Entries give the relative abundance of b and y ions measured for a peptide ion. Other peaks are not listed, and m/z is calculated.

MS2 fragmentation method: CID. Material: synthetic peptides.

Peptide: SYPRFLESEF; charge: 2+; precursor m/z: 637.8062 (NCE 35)
512.759  999 "y8(2+)"
555.267  829 "b9(2+)"
1024.510  490 "y8"
893.452  340 "b7"
764.409  250 "b6"
1109.526  180 "b9"
511.203  140 "y4"
251.103  110 "b2"
504.257  100 "b4"
980.484  100 "b8"
382.161  90 "y3"
490.745  70 "b8(2+)"
594.290  60 "y9(2+)"
624.288  60 "y5"
771.356  60 "y6"
295.129  40 "y2"
464.232  40 "y7(2+)"
651.325  30 "b5"
382.708  20 "b6(2+)"
447.229  20 "b7(2+)"
927.457  20 "y7"
326.166  10 "b5(2+)"

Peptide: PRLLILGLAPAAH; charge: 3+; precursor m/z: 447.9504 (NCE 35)
474.324  999 "b9(2+)"
395.204  779 "y4"
438.805  440 "b8(2+)"
466.241  322 "y5"
353.752  186 "b6(2+)"
636.346  186 "y7"
593.413  135 "b5"
375.219  119 "y8(2+)"
382.263  119 "b7(2+)"
706.497  119 "b6"
763.519  102 "b7"
318.677  85 "y7(2+)"
579.325  68 "y6"
198.106  51 "y4(2+)"
233.624  34 "y5(2+)"
290.166  34 "y6(2+)"
297.210  34 "b5(2+)"
622.896  34 "y12(2+)"
876.603  34 "b8"
156.077  17 "y1"
227.114  17 "y2"
431.761  17 "y9(2+)"
480.329  17 "b4"

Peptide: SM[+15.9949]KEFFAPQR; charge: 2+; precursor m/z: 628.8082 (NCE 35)
765.404  999 "y6"
894.447  869 "y7"
511.775  849 "y8(2+)"
400.230  689 "y3"
471.267  599 "y4"
618.336  529 "y5"
857.386  350 "b7"
492.212  330 "b4"
1022.542  310 "y8"
786.349  240 "b6"
235.075  110 "b2"
363.170  100 "b3"
639.281  100 "b5"
585.292  90 "y9(2+)"
1082.498  60 "b9"
429.197  50 "b7(2+)"
383.206  40 "y6(2+)"
541.752  20 "b9(2+)"
447.727  10 "y7(2+)"
477.723  10 "b8(2+)"
954.439  10 "b8"

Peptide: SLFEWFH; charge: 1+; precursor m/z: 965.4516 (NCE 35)
810.382  999 "b6"
765.336  799 "y5"
663.314  609 "b5"
489.224  519 "y3"
618.267  310 "y4"
303.145  290 "y2"
477.234  220 "b4"
348.192  60 "b3"
878.420  30 "y6"